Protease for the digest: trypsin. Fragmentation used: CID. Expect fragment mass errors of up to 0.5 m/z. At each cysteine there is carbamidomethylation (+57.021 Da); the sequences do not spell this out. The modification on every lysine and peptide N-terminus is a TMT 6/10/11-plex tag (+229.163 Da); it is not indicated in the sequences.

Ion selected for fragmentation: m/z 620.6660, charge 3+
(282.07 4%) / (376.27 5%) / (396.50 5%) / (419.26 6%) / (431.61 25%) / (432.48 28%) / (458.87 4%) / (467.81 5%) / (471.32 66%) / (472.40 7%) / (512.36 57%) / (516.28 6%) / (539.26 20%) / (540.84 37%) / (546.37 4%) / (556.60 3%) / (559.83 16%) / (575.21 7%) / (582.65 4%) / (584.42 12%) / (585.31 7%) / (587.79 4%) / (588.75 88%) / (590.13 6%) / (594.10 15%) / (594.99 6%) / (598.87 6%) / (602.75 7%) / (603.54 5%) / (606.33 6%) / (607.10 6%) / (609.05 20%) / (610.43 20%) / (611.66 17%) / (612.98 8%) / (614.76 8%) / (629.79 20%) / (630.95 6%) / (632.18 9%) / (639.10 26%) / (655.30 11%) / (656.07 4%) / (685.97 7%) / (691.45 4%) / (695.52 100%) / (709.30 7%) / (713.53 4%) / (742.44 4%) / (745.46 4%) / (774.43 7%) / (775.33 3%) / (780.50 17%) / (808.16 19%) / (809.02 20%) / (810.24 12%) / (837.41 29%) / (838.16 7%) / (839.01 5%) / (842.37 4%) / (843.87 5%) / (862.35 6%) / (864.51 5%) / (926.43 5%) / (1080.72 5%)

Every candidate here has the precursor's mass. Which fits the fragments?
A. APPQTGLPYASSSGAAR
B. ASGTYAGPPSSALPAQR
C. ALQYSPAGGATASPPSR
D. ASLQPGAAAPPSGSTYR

Best fit: B
Matched b and y fragment ions: 1 for A, 12 for B, 3 for C and 6 for D.

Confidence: 99%
Annotated peaks:
695.52 b13++
471.32 y4
512.36 y10++
540.84 y11++
837.41 b7
639.10 b12++
629.79 b12-H2O++
780.50 b6 or y16++
559.83 b10++
584.42 y5
655.30 y6
614.76 parent-H2O+++
472.40 y4 isotope
709.30 b5
516.28 b9++
467.81 b8++
926.43 y9
1080.72 y11
691.45 b5-H2O
546.37 b4
742.44 y7